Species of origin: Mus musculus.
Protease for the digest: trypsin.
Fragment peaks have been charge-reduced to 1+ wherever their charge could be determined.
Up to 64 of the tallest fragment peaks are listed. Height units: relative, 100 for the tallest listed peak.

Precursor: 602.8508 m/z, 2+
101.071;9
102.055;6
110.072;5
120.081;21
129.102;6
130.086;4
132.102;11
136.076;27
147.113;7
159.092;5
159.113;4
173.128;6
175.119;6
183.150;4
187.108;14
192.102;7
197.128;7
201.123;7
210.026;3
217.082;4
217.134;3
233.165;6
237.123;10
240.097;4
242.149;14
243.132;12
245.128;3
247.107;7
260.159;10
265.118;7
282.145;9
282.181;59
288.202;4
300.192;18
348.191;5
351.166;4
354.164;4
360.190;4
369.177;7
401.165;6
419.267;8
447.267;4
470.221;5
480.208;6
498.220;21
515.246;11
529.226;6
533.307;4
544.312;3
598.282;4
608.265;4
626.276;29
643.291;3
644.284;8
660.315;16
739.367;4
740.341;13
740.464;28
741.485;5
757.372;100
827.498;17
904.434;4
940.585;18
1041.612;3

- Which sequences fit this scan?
  YTLSPLLELR 0.99

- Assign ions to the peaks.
  175.119 = y1, 288.202 = y2, 740.464 = y6, 827.498 = y7, 940.585 = y8, 1041.612 = y9, 265.118 = b2, 247.107 = b2-H2O, 360.190 = b3-H2O, 237.123 = a2, 102.055 = imm. E, 136.076 = imm. Y

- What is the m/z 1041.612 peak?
  m/z 1041.612 is y9: the last 9 residues (TLSPLLELR), charge 1+.

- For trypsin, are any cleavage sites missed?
  Missed cleavages: none.

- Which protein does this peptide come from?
  Transmembrane protein 191 (Tmem191, Q9JJB1), residues 286 to 295.